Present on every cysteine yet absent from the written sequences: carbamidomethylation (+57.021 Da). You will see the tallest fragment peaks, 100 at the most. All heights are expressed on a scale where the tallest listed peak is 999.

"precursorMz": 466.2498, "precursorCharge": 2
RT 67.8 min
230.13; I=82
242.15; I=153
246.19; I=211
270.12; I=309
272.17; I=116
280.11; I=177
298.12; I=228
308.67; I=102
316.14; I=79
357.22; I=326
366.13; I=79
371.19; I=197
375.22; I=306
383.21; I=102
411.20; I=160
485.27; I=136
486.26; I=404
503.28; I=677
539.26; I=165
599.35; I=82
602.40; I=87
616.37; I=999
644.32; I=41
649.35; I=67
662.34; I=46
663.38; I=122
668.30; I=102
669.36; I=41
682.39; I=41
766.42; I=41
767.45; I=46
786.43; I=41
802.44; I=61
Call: EWLQEVK (prob. 99%)
Calculated monoisotopic mass: 930.4811 Da
Cleavages seen: 5 of 6
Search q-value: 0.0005
Residues whose order the peaks leave open: V6-K7
Fragment annotation: {"y5": 616.37, "y4": 503.28, "y4-17": 486.26, "y3-18": 357.22, "y3": 375.22, "b2-18": 298.12, "y2": 246.19, "internal LQE": 371.19, "b4-18": 539.26, "b3-18": 411.20, "internal LQ": 242.15, "y4-18": 485.27, "b5-18": 668.30, "y5-17": 599.35, "y6": 802.44}

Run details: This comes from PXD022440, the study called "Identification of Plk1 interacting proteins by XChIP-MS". The sample was prepared from Xenopus laevis. Conditions of this sample: material: chromatin immunoprecipitate from sperm nuclei replicated in egg extract; extract: formaldehyde cross-linked chromatin immunoprecipitation, in-gel tryptic digest. The proteins underwent trypsin digestion. Measurements were performed with TripleTOF 4600 as the instrument.